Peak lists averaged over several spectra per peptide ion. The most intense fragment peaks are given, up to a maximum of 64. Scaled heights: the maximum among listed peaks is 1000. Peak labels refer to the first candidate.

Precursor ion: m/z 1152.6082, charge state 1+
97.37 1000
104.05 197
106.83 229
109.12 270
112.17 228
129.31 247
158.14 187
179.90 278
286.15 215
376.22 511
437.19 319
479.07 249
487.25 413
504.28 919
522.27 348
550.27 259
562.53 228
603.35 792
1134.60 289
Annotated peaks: 376.22 y4 | 504.28 y5 +Q | 603.35 y6 +V | 437.19 b4 | 550.27 b5 +I | 487.25 y5-17 | 522.27 a5 | 1134.60 p-18 | 104.05 Imm-M
Call: MFTGIVQGTAK
Posterior probability: 90%
Not ruled out: none
Calculated monoisotopic mass: 1151.6009 Da; Intensity explained: 56%; Protein: Riboflavin synthase (ribC, P0AFU8); Stretches of unproven order: M1-G4, G8-K11

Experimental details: The sample was prepared from Escherichia coli. For these spectra the fragmentation method was HCD.